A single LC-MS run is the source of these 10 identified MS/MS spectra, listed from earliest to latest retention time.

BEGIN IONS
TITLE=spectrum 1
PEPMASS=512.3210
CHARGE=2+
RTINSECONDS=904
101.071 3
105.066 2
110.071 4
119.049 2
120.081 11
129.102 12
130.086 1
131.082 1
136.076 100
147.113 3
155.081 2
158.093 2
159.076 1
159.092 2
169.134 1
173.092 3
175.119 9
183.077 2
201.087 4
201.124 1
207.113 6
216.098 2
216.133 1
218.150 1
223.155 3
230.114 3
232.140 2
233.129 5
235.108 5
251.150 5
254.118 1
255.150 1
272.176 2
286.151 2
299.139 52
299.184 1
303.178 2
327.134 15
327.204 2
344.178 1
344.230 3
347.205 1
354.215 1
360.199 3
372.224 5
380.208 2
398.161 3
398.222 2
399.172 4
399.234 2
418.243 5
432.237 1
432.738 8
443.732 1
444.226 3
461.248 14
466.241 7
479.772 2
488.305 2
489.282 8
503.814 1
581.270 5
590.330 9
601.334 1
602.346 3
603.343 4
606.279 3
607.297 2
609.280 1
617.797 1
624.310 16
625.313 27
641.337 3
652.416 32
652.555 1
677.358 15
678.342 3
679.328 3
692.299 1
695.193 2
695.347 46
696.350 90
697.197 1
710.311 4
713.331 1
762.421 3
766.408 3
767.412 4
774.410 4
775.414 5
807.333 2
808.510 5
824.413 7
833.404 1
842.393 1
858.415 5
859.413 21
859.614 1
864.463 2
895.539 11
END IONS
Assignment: KSGVPVIPAR 90%
Formula: C46H82N14O12
Calculated mass: 1022.6237 Da
Intensity explained: 10%
Species: Cellulophaga lytica
Assigned peaks:
158.093  y1-NH3
175.119  y1
216.133  b2
344.230  a4
354.215  b4-H2O
372.224  b4
652.416  y6
808.510  y8
895.539  y9
Probably co-isolated: YYAYTQGR, 2+, precursor 511.24. Ions: y2 232.140, b2 327.134, y3 360.199, y4 461.248, y5 624.310, y6 695.347, y7 858.415

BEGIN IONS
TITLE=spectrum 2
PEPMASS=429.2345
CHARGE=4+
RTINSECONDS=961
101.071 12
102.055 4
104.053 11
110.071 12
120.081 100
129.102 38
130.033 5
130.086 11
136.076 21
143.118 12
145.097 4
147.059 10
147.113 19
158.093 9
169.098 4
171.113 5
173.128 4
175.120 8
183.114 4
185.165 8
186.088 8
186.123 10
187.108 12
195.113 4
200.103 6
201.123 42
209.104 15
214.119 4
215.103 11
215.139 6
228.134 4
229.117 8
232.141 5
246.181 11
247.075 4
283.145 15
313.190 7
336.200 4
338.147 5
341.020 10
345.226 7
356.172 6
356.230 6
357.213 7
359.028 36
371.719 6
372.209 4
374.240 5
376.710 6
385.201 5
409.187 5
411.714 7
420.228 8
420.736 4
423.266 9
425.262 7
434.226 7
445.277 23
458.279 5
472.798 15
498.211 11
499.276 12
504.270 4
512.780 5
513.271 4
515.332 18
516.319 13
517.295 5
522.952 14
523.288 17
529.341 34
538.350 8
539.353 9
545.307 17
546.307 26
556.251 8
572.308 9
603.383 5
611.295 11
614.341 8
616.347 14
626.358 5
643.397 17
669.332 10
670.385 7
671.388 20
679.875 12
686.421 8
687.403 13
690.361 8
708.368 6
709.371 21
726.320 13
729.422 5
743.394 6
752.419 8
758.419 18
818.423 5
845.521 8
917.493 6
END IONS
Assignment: FAHEAIKVQC[+71.0371]AAQVK 90%
Species: Cellulophaga lytica
Assigned peaks:
101.071  Imm-Q
102.055  Imm-E
110.071  Imm-H
120.081  Imm-F
129.102  y1-H2O
130.086  y1-NH3
147.113  y1
246.181  y2
338.147  internal-AHE
356.172  b3
356.230  y3-H2O
357.213  y3-NH3
374.240  y3
445.277  y4
499.276  y13^3+
504.270  b9-NH3^2+
512.780  b9^2+
516.319  y5
522.952  y14^3+
523.288  y9^2+
556.251  b5
669.332  b6
679.875  y12^2+
690.361  y6
818.423  y7
917.493  y8

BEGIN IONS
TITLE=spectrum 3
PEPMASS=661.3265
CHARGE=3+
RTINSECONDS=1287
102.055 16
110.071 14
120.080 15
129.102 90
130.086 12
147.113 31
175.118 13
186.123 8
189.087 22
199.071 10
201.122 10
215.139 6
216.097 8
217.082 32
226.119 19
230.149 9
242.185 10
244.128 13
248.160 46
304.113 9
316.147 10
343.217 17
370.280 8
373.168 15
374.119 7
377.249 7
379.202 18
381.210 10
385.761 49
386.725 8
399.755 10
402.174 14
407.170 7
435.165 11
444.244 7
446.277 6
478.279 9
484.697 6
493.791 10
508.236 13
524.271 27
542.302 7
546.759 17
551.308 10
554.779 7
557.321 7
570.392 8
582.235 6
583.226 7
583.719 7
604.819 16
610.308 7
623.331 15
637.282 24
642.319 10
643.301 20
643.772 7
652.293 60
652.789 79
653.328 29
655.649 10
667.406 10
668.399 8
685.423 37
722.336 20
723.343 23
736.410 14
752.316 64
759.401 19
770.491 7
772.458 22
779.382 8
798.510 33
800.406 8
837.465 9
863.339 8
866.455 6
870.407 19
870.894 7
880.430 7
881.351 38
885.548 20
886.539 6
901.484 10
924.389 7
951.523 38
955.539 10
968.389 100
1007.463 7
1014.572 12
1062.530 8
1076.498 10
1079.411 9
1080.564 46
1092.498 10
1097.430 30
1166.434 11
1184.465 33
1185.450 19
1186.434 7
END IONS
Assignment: KLKLSDISESEDEEMTK 99%
Formula: C82H140N20O34S
Calculated mass: 1980.9562 Da
Intensity explained: 45%
Species: Cellulophaga lytica
Assigned peaks:
102.055  Imm-E
129.102  y1-H2O
130.086  y1-NH3
147.113  y1
230.149  y2-H2O
242.185  b2
248.160  y2
304.113  internal-SES
343.217  b6^2+
370.280  b3
374.119  internal-EDE
379.202  y3
399.755  b7^2+
444.244  internal-KLSD
484.697  y8^2+
508.236  y4
542.302  b10-H2O^2+
551.308  b10^2+
570.392  b5
583.719  y10-H2O^2+
637.282  y5
655.649  parent-NH3^3+
667.406  b6-H2O
668.399  b6-NH3
685.423  b6
752.316  y6
798.510  b7
863.339  y7-H2O
870.894  y15^2+
881.351  y7
885.548  b8
968.389  y8
1014.572  b9
1079.411  y9-H2O
1097.430  y9
1166.434  y10-H2O
1184.465  y10

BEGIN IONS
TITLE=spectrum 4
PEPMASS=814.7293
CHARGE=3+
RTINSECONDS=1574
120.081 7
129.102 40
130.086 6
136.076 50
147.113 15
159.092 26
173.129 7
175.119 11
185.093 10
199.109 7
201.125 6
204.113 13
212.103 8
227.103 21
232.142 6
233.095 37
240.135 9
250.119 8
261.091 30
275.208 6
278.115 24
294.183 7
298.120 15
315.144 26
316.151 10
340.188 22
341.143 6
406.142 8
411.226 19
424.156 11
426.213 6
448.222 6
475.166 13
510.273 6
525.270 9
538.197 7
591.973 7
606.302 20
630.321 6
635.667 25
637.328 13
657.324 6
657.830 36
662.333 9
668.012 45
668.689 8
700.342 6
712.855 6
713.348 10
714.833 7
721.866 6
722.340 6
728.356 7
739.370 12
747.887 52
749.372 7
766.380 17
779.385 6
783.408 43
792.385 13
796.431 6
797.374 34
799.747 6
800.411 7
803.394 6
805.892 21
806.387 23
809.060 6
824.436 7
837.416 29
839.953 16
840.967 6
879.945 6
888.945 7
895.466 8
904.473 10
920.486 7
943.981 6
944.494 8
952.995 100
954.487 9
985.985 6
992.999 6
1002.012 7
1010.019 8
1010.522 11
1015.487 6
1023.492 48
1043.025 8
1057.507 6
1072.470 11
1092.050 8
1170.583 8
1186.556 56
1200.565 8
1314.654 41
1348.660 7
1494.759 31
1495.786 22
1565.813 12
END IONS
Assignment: EMYNPEIAPNLNMTKEEYKK 99%
Formula: C107H168N26O35S2
Calculated mass: 2441.1607 Da
Intensity explained: 38%
Species: Cellulophaga lytica
Assigned peaks:
129.102  y1-H2O
130.086  y1-NH3
136.076  Imm-Y
147.113  y1
233.095  a2
261.091  b2
275.208  y2
340.188  internal-PEI
406.142  b3-H2O
411.226  internal-PEIA
424.156  b3
538.197  b4
739.370  y12-NH3^2+
747.887  y12^2+
783.408  y13^2+
809.060  parent-NH3^3+
839.953  y14^2+
895.466  y15-H2O^2+
904.473  y15^2+
943.981  y16-H2O^2+
952.995  y16^2+
1010.019  y17^2+
1010.522  y17^2+ isotope
1170.583  y9
1494.759  y12
1565.813  y13

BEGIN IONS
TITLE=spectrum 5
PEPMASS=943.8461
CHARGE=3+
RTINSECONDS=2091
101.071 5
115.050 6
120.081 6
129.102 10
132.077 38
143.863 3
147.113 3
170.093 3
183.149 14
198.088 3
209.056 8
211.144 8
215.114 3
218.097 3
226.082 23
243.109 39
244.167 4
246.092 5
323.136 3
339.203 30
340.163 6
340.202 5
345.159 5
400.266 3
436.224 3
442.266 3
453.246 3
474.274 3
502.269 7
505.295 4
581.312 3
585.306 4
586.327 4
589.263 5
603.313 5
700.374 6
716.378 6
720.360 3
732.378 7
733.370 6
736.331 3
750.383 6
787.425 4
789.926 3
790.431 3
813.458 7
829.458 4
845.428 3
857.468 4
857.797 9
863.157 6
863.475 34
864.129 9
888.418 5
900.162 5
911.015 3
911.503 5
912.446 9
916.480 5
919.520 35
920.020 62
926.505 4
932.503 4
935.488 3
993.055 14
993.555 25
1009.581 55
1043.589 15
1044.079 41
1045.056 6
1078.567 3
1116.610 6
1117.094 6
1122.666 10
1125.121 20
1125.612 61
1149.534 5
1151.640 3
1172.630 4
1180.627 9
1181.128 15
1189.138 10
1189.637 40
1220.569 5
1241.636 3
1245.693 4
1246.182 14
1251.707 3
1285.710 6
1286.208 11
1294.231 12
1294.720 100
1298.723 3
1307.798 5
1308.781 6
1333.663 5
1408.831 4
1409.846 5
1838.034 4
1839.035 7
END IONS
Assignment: NQPLQYTFPANFTGKLPVINGERPK 99%
Formula: C130H201N35O36
Calculated mass: 2828.4973 Da
Intensity explained: 47%
Species: Cellulophaga lytica
Assigned peaks:
101.071  Imm-Q
120.081  Imm-F
129.102  y1-H2O
147.113  y1
215.114  a2
226.082  b2-NH3
243.109  b2
244.167  y2
323.136  b3-NH3
339.203  internal-QPL
340.163  b3
400.266  y3
436.224  b4-NH3
453.246  b4
502.269  internal-PLQY
505.295  y9^2+
581.312  b5
586.327  y5
603.313  internal-PLQYT
700.374  y6
750.383  internal-PLQYTF
813.458  y7
845.428  b7
911.015  y17-NH3^2+
919.520  y17^2+
920.020  y17^2+ isotope
993.055  y18^2+
993.555  y18^2+ isotope
1009.581  y9
1043.589  y19^2+
1116.610  y20-NH3^2+
1122.666  y10
1125.121  y20^2+
1180.627  y21-NH3^2+
1181.128  y21-NH3^2+ isotope
1189.138  y21^2+
1245.693  y22^2+
1285.710  y23-NH3^2+
1286.208  y23-NH3^2+ isotope
1307.798  y12
1408.831  y13
1409.846  y13 isotope
1838.034  y17
1839.035  y17 isotope

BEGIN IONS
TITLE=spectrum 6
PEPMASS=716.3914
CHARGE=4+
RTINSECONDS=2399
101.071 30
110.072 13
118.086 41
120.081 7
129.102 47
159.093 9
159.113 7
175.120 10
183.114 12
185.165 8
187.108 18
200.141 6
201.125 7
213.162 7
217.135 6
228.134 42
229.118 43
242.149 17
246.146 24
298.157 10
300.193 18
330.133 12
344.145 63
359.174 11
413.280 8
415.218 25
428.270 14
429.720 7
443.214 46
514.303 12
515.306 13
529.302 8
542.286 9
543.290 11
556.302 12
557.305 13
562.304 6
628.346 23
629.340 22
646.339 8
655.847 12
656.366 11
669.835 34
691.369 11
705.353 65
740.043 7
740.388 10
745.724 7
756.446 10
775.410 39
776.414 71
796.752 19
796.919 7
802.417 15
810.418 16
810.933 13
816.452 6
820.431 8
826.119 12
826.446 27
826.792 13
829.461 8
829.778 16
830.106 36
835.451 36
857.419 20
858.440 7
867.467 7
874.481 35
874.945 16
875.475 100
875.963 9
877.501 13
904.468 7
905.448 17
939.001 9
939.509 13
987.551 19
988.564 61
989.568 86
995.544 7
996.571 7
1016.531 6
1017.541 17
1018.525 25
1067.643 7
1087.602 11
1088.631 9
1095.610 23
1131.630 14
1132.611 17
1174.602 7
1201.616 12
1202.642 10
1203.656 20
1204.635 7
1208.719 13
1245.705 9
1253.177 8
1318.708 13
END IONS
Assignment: KWISMGIEAANHAPIEKPFNLGVIQV 99%
Formula: C132H208N34O35S
Calculated mass: 2861.5262 Da
Intensity explained: 27%
Species: Cellulophaga lytica
Assigned peaks:
101.071  Imm-Q
110.072  Imm-H
118.086  y1
120.081  Imm-F
159.093  Imm-W
228.134  y2-H2O
229.118  y2-NH3
246.146  y2
298.157  b2-NH3
359.174  internal-PFN
428.270  b3
515.306  b4
646.339  b5
669.835  b12^2+
705.353  b13^2+
745.724  b20^3+
802.417  b22^3+
810.418  b15^2+
816.452  b7
835.451  b23^3+
874.945  b16^2+
939.001  b17^2+
939.509  b17^2+ isotope
1016.531  b9
1174.602  b21^2+
1201.616  b11
Probably co-isolated: IDDVIVFNPLER, 2+, precursor 715.39. Ions: y1 175.120, b3 344.145, b4 443.214, y4 514.303, b5 556.302, y5 628.346, y6 775.410, y7 874.481

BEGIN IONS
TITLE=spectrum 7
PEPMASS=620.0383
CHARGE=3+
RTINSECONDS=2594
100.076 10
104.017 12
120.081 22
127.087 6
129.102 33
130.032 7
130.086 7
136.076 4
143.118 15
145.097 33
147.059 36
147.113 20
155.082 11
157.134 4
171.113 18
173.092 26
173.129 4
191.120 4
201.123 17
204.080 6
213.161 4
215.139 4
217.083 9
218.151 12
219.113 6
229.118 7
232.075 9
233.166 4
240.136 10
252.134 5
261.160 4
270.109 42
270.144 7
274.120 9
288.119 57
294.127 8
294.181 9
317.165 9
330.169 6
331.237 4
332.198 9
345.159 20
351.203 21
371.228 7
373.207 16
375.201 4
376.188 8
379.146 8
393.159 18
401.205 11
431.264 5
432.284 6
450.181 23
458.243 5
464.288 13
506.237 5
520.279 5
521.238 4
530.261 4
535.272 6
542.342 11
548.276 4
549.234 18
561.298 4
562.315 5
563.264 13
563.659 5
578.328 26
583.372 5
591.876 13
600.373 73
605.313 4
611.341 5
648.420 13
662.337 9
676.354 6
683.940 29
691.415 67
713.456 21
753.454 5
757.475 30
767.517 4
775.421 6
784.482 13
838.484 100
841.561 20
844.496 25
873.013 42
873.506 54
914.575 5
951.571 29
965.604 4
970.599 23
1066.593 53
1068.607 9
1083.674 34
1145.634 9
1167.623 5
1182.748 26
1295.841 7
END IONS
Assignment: LGC[+71.0371]FAIVLEKIPATLAK 90%
Species: Cellulophaga lytica
Assigned peaks:
120.081  Imm-F
129.102  y1-H2O
130.086  y1-NH3
143.118  a2
147.113  y1
171.113  b2
201.123  y2-NH3
218.151  y2
252.134  internal-PAT-H2O
270.144  internal-PAT
317.165  a3
331.237  y3
332.198  internal-FAI
345.159  b3
371.228  internal-LEK
379.146  internal-GC[+71.0371]F
393.159  internal-C[+71.0371]FA
431.264  internal-FAIV
432.284  y4
450.181  internal-GC[+71.0371]FA
535.272  a5
542.342  y10^2+
563.264  b5
583.372  y11-NH3^2+
591.876  y11^2+
600.373  y6
648.420  y12^2+
676.354  b6
683.940  y13^2+
713.456  y7
757.475  y14^2+
775.421  b7
841.561  y8
844.496  y15^2+
873.013  y16^2+
873.506  y16^2+ isotope
970.599  y9
1083.674  y10
1145.634  b10
1182.748  y11
1295.841  y12

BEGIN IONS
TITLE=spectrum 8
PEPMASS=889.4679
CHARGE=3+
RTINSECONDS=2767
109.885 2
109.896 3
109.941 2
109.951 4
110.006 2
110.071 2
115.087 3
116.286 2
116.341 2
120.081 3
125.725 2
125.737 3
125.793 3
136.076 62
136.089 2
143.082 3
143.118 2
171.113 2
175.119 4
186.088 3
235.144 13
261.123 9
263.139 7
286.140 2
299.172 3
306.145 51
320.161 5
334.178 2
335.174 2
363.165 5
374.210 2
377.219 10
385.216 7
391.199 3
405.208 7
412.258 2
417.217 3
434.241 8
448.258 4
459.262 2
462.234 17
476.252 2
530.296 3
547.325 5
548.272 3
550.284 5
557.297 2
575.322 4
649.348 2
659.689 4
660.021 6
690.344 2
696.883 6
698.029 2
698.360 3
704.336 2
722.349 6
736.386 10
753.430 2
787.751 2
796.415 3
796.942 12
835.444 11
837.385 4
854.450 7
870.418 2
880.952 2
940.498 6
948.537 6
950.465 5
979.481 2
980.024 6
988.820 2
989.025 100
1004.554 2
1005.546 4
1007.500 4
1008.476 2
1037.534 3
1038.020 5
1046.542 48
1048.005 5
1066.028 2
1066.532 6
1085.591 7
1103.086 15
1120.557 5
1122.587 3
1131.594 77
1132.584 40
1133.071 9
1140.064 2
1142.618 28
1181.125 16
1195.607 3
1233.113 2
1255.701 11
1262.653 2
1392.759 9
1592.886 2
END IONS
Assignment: AAYVGIDPTADSLHIGHLVSVMMLR 99%
Formula: C118H192N32O34S2
Calculated mass: 2665.3720 Da
Intensity explained: 73%
Species: Cellulophaga lytica
Assigned peaks:
110.071  Imm-H
115.087  a2
136.076  Imm-Y
136.089  y2-NH3^2+
143.082  b2
143.118  internal-GI-CO
171.113  internal-GI
175.119  y1
235.144  internal-YV-CO
263.139  internal-YV
286.140  internal-GID
306.145  b3
320.161  internal-YVG
334.178  internal-AYV
391.199  internal-AYVG
417.217  internal-VSVM
434.241  a5
462.234  b5
547.325  a6
550.284  y4
575.322  b6
649.348  y5
690.344  b7
696.883  y12^2+
736.386  y6
753.430  y13^2+
787.751  y22^3+
796.942  y14^2+
835.444  y7
854.450  y15^2+
940.498  y17^2+
948.537  y8
980.024  y18-H2O^2+
989.025  y18^2+
1037.534  y19-H2O^2+
1038.020  y19-NH3^2+
1046.542  y19^2+
1085.591  y9
1103.086  y20^2+
1122.587  y21-H2O^2+
1131.594  y21^2+
1142.618  y10
1181.125  y22^2+
1255.701  y11
1262.653  y23^2+
1392.759  y12
1592.886  y14

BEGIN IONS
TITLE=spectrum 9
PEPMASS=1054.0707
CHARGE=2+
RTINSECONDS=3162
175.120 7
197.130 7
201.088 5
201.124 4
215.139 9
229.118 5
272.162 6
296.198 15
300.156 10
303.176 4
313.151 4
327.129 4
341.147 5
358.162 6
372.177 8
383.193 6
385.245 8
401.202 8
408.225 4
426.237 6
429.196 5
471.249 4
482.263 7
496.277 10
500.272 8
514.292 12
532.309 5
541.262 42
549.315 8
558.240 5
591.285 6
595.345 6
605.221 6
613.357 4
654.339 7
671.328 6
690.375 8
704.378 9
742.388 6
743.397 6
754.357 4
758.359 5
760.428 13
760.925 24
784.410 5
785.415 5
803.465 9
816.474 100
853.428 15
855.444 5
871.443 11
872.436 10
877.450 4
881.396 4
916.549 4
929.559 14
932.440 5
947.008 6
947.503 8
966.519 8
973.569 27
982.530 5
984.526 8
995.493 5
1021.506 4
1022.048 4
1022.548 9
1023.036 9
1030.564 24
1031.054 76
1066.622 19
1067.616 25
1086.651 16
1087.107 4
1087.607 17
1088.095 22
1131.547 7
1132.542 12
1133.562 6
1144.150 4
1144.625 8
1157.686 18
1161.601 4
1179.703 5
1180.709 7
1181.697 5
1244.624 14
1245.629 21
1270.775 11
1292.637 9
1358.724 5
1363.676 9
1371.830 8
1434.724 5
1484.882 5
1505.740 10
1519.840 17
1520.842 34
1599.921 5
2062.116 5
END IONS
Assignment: EGSAYDLTLALGILSASGQIK 90%
Formula: C93H155N23O32
Calculated mass: 2106.1208 Da
Intensity explained: 13%
Species: Cellulophaga lytica
Assigned peaks:
327.129  b4-H2O
514.292  y5-H2O
532.309  y5
605.221  b6-H2O
690.375  y7
803.465  y8
916.549  y9
932.440  b9-H2O
973.569  y10
1086.651  y11
1157.686  y12
1270.775  y13
1371.830  y14
1484.882  y15
1599.921  y16
Probably co-isolated: ITVAEVEELLPAGSLDPNEIHIPGIFVQR, 3+, precursor 1052.90. Ions: y1 175.120, b2 215.139, y2 303.176, b4 385.245, y4 549.315, b6 613.357, y7 816.474, b8 871.443, y8 929.559, b9 984.526, y9 1066.622, y10 1179.703, y13 1519.840

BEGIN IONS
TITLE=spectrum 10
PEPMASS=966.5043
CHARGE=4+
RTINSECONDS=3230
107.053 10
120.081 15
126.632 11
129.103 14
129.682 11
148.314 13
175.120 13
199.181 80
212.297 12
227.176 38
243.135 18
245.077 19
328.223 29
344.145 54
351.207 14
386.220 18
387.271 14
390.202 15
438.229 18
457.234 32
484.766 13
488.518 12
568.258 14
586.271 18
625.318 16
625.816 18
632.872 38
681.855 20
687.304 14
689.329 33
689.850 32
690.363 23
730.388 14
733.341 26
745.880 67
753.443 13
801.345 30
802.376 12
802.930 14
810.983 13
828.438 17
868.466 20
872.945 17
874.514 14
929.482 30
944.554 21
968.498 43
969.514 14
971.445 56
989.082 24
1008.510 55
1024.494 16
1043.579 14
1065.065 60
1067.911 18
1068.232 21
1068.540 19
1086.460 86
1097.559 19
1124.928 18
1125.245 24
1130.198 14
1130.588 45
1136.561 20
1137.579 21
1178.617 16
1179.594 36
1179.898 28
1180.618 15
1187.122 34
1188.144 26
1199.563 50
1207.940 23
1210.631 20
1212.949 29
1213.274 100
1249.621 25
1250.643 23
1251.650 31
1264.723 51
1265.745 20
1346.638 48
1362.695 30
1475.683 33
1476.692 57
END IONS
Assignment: LITYGDTREEAIQLMLSAIENYKIEGASTTLSFGK 90%
Formula: C171H276N42O57S
Calculated mass: 3861.9710 Da
Intensity explained: 38%
Species: Cellulophaga lytica
Assigned peaks:
120.081  Imm-F
129.103  y1-H2O
199.181  a2
227.176  b2
328.223  b3
351.207  y3
438.229  y4
625.318  b11^2+
625.816  b11^2+ isotope
681.855  b12^2+
745.880  b13^2+
872.945  y16^2+
929.482  y17^2+
968.498  y10
1008.510  y19^2+
1065.065  y20^2+
1097.559  y11
1130.588  y21^2+
1178.617  y22-NH3^2+
1187.122  y22^2+
1210.631  y12
1212.949  y33^3+
1213.274  y33^3+ isotope
1249.621  b11
1250.643  y34^3+
1362.695  b12
Probably co-isolated: EDVLEFIDGINDDFYK, 2+, precursor 966.46. Ions: b2 245.077, b3 344.145, b4 457.234, b5 586.271, y5 687.304, b6 733.341, y6 801.345, y8 971.445, y10 1199.563, y11 1346.638, y12 1475.683

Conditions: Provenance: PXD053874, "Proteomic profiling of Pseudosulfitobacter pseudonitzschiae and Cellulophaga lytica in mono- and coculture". Species listed for the study: Cellulophaga lytica and Pseudosulfitobacter pseudonitzschiae. The digestion used trypsin. MS/MS on Orbitrap Exploris 480, fragmentation by HCD.